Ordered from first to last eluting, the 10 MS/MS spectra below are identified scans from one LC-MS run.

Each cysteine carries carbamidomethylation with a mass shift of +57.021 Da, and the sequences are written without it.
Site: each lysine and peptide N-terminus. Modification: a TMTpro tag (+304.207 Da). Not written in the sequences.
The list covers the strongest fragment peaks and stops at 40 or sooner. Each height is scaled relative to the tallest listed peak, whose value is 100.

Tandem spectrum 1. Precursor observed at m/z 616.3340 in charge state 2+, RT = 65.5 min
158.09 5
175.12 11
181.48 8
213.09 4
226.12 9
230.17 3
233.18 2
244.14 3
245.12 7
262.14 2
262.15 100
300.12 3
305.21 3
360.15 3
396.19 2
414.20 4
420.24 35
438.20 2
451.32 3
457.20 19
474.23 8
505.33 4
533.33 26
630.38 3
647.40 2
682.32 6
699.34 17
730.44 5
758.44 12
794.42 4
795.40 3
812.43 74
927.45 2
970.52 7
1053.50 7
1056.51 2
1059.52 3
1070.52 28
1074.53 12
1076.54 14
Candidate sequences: {"DLPQPDSR": "very high"}
Matched intensity: 80% | Protein match: YLP motif-containing protein 1 (Ylpm1, D3YWX2)
Peak annotations:
y1-NH3	158.09
y1	175.12
int(PD)	213.09
int(PQ)	226.12
y2-H2O	244.14
y2-NH3	245.12
y2	262.15
int(PDS)	300.12
cleaved tag	305.21
y3-NH3	360.15
b1	420.24
int(PQPD)	438.20
y4-NH3	457.20
y4	474.23
a2	505.33
b2	533.33
b3	630.38
y6-NH3	682.32
y6	699.34
a4	730.44
b4	758.44
y7-H2O	794.42
y7-NH3	795.40
y7	812.43
b6	970.52

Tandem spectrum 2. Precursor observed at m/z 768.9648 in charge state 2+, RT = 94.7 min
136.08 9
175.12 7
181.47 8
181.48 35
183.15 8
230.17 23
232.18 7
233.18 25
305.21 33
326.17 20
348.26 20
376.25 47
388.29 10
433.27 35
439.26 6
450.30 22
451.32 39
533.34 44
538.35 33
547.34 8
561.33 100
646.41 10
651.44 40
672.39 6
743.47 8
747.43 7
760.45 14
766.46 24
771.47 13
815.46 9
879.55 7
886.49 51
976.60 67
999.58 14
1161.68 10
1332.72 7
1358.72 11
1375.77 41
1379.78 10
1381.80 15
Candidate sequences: {"AGQPIDLSK": "very high"}
Matched intensity: 69% | Protein match: Coiled-coil and C2 domain-containing protein 1B (Cc2d1b, Q8BRN9)
Peak annotations:
cleaved tag	305.21
int(PID)	326.17
a1	348.26
b1	376.25
b2	433.27
int(PIDL)	439.26
y1	451.32
a3	533.34
y2	538.35
b3	561.33
y3	651.44
a5	743.47
p-NH3++	760.45
y4	766.46
b5	771.47
y5	879.55
b6	886.49
y6	976.60
b7	999.58
y8	1161.68

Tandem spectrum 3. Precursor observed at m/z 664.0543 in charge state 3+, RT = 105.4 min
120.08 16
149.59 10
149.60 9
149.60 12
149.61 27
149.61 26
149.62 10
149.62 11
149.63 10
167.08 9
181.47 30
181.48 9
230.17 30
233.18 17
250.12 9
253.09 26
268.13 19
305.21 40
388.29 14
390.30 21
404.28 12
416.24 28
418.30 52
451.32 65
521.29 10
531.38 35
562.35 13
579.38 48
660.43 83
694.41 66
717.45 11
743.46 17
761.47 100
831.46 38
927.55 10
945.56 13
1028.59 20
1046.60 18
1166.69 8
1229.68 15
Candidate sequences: {"LLETPSTLHDQK": "very high"}
Matched intensity: 70%
Peak annotations:
int(HD)	253.09
cleaved tag	305.21
a1	390.30
y4++	416.24
b1	418.30
y1	451.32
b2	531.38
y2-NH3	562.35
y2	579.38
b3	660.43
y3	694.41
b4-H2O	743.46
b4	761.47
y4	831.46
b6-H2O	927.55
b6	945.56
b7-H2O	1028.59
b7	1046.60
y8	1229.68

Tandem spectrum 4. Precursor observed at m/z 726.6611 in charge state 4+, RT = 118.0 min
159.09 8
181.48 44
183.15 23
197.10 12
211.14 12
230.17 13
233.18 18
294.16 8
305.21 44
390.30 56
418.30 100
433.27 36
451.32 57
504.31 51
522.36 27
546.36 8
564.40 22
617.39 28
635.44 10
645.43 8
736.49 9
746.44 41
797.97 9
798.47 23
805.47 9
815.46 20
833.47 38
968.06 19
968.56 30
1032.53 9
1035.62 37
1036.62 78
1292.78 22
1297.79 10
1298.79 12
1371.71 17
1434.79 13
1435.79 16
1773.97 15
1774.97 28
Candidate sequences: {"QALESHPLEPGRPLPSPNDLK": "high"}
Matched intensity: 34% | Protein match: 1-phosphatidylinositol 4,5-bisphosphate phosphodiesterase (Plcb4, Q91UZ1)
Peak annotations:
cleaved tag	305.21
b1	433.27
y1	451.32
b2	504.31
y2	564.40
b3	617.39
b4	746.44
y12++	797.97
a5	805.47
b5-H2O	815.46
b5	833.47

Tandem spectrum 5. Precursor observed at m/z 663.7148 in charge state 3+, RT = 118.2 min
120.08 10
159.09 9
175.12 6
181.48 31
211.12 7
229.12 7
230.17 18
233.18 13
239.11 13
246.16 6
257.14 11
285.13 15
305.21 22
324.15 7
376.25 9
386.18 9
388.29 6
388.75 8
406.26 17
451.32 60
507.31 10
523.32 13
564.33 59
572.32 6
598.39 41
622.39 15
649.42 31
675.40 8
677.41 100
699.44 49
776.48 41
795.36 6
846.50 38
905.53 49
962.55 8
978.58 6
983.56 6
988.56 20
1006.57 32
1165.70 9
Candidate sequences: {"TTGIVETHFTFK": "very high"}
Matched intensity: 79%
Peak annotations:
Imm-F	120.08
int(TH-CO)	211.12
int(VE)	229.12
int(TH)	239.11
int(HF-CO)	257.14
int(HF)	285.13
cleaved tag	305.21
int(THF)	386.18
b1	406.26
y1	451.32
b2	507.31
b3	564.33
b8++	572.32
y2	598.39
a4	649.42
b4	677.41
y3	699.44
b5	776.48
y4	846.50
b6	905.53
a7	978.58
y5	983.56
b7-H2O	988.56
b7	1006.57

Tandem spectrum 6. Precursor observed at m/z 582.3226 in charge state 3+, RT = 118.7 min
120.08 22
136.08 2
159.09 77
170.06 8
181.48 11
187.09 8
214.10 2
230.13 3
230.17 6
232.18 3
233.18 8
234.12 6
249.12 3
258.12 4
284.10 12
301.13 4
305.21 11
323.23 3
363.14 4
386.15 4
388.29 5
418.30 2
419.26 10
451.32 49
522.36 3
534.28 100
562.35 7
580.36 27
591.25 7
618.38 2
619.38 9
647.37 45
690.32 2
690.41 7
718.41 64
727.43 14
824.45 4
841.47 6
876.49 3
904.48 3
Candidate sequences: {"NDIAWNFEK": "very high"}
Matched intensity: 82% | Protein match: Glutathione peroxidase 1 (Gpx1, P11352)
Peak annotations:
Imm-F	120.08
Imm-W	159.09
int(AW-CO)	230.13
int(AW)	258.12
int(WN)	301.13
cleaved tag	305.21
b1	419.26
y1	451.32
b2	534.28
y2-H2O	562.35
y2	580.36
a3	619.38
b3	647.37
a4	690.41
b4	718.41
y3	727.43
y4-NH3	824.45
y4	841.47
a5	876.49
b5	904.48

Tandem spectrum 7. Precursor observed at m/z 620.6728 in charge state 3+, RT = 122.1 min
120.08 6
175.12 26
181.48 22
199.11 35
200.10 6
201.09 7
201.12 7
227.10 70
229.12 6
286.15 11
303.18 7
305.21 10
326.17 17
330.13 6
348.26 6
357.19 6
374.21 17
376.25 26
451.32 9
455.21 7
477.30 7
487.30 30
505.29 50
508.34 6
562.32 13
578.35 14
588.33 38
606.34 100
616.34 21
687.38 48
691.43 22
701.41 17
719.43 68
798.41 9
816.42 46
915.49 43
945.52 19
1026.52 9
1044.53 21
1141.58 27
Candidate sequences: {"AETLPEVEAELAQR": "very high"}
Matched intensity: 94%
Peak annotations:
y1	175.12
int(PE-CO)	199.11
int(AQ)	200.10
int(EA)	201.09
int(EV-CO)	201.12
int(PE)	227.10
int(EV)	229.12
y2-NH3	286.15
y2	303.18
cleaved tag	305.21
int(PEV)	326.17
int(EAE)	330.13
a1	348.26
y3-NH3	357.19
y3	374.21
b1	376.25
int(PEVE)	455.21
a2	477.30
y4	487.30
b2	505.29
a3	578.35
b3-H2O	588.33
b3	606.34
y5	616.34
y6	687.38
a4	691.43
b4-H2O	701.41
b4	719.43
y7-H2O	798.41
y7	816.42
y8	915.49
b6	945.52
y9-H2O	1026.52
y9	1044.53
y10	1141.58

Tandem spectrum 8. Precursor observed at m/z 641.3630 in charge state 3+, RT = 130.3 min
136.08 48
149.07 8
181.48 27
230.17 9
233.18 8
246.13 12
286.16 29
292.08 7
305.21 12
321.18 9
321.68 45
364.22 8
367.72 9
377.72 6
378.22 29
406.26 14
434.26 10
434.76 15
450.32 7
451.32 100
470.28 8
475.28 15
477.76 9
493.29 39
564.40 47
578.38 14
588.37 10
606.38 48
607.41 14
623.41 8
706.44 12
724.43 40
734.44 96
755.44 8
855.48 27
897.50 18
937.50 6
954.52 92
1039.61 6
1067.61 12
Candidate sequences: {"TSLQYGIMCLK": "very high"}
Matched intensity: 70%
Peak annotations:
Imm-Y	136.08
int(MC)	292.08
cleaved tag	305.21
b1	406.26
y1	451.32
b2-H2O	475.28
b2	493.29
y2	564.40
a3	578.38
b3-H2O	588.37
b3	606.38
a4	706.44
y3	724.43
b4	734.44
y4	855.48
b5	897.50
b6-NH3	937.50
b6	954.52
a7	1039.61
b7	1067.61

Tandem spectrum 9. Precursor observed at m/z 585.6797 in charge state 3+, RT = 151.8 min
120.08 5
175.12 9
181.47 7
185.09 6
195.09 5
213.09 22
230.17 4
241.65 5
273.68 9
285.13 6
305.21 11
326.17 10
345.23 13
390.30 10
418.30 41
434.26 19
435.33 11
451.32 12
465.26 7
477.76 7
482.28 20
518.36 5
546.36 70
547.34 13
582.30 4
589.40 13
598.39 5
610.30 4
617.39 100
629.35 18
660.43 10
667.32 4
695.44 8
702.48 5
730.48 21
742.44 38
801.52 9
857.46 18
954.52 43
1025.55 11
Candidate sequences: {"LQALAPDLFHGLR": "very high"}
Matched intensity: 84%
Peak annotations:
Imm-F	120.08
y1	175.12
int(PD-CO)	185.09
int(HG)	195.09
int(PD)	213.09
y4++	241.65
int(FH)	285.13
cleaved tag	305.21
int(PDL)	326.17
y3	345.23
a1	390.30
b1	418.30
y4-NH3	465.26
y8++	477.76
y4	482.28
a2	518.36
b2	546.36
a3	589.40
int(PDLFH)	610.30
b3	617.39
y5	629.35
int(PDLFHG)	667.32
a4	702.48
b4	730.48
y6	742.44
b5	801.52
y7	857.46
y8	954.52
y9	1025.55

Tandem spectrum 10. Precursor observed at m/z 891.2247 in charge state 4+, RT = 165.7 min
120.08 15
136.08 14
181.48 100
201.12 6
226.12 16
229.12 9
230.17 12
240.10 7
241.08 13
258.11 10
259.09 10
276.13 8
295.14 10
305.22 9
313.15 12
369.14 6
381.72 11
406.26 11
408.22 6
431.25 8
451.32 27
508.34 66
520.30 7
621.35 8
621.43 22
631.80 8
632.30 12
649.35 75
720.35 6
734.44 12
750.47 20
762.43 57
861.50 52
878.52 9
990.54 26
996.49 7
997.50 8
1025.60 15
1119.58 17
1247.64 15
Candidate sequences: {"TNEIVEEQYTPQSLATLESVFQELGK": "very high"}
Matched intensity: 77%
Peak annotations:
Imm-F	120.08
Imm-Y	136.08
int(SL)	201.12
int(PQ)	226.12
int(VE)	229.12
int(EQ-H2O)	240.10
int(EE-H2O)	241.08
int(EQ)	258.11
int(EE)	259.09
int(FQ)	276.13
int(PQS-H2O)	295.14
cleaved tag	305.22
int(PQS)	313.15
b1	406.26
y5-NH3++	431.25
y1	451.32
y2	508.34
b2	520.30
a3	621.35
y3	621.43
b3	649.35
a4	734.44
y4	750.47
b4	762.43
b5	861.50
y5	878.52
b6	990.54
y6	1025.60
b7	1119.58
b8	1247.64

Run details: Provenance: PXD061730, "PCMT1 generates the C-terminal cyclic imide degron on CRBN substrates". Species listed for the study: Homo sapiens and Mus musculus. Experimental condition: run type: fraction series; material: hippocampus; tmt channels: wild type and Crbn knockout mice (4 each); fraction: 10. Digestion of the proteins employed trypsin. Fragment spectra were generated by HCD and measured on Orbitrap Eclipse.